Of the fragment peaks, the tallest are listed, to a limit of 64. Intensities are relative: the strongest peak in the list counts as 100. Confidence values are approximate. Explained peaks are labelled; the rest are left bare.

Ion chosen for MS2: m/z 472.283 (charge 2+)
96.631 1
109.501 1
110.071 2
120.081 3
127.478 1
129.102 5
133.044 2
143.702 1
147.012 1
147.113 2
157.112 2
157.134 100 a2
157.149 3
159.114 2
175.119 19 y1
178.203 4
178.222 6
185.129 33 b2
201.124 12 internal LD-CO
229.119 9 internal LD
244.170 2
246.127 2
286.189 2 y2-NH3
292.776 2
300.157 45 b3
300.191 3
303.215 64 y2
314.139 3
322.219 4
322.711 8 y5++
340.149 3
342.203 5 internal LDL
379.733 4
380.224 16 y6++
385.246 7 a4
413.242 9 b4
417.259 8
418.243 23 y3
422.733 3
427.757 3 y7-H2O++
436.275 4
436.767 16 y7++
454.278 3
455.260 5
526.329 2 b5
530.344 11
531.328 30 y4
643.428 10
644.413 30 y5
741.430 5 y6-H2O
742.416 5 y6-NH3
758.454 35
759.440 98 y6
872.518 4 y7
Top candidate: ALDLIN(deam)KR 0.99
Calculated monoisotopic mass: 942.5498 Da; Backbone bonds with an ion: 7 of 7; Precursor neutral mass: 942.551 Da; Residues whose order the peaks leave open: none

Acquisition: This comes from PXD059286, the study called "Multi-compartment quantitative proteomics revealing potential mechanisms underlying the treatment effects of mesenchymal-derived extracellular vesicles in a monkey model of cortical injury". Sample origin: Macaca mulatta. The enzyme used for digestion was trypsin. Peptides were fragmented with HCD and the spectra were recorded on Orbitrap Fusion Lumos.